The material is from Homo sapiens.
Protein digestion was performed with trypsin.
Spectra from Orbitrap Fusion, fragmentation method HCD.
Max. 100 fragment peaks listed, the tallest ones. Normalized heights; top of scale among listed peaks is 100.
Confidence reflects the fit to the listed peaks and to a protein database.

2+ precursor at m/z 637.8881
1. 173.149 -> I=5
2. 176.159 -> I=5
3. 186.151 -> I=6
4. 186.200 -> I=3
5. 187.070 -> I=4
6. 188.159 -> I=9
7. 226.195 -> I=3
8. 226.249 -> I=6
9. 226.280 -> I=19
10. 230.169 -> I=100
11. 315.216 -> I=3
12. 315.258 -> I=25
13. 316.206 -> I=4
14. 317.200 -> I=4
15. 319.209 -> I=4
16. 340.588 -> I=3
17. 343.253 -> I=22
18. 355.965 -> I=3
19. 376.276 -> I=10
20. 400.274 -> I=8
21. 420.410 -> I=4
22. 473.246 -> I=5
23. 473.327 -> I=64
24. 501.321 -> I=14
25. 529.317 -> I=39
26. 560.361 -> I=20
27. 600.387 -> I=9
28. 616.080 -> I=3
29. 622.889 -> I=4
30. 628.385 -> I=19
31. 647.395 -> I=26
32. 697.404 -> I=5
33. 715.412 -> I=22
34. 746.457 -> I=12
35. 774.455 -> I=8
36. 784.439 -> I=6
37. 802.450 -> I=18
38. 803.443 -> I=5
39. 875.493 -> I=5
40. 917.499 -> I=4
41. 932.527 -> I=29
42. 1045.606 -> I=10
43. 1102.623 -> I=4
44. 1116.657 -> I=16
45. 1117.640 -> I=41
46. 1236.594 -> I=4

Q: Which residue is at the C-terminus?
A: K = lysine.

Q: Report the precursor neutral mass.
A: Mass (neutral) 1273.762 Da, computed as (m/z − 1.00728) × 2.

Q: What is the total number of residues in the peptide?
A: The peptide is 8 residues long.

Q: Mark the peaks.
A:
187.07: GE internal
230.17: whole tag
315.26: a1
343.25: b1
376.28: y1
400.27: b2
473.33: y2
501.32: a3
529.32: b3
560.36: y3
600.39: a4
628.39: b4
647.40: y4
697.40: b5-H2O
715.41: b5
746.46: y5
774.46: a6
784.44: b6-H2O
802.45: b6
875.49: y6
932.53: y7

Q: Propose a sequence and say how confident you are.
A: (tmt)-IGEVSSPK(tmt)
Estimated confidence: confident

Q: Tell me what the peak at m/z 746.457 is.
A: The ion at m/z 746.457 is y5, corresponding to the last 5 residues (VSSPK), charge 1+.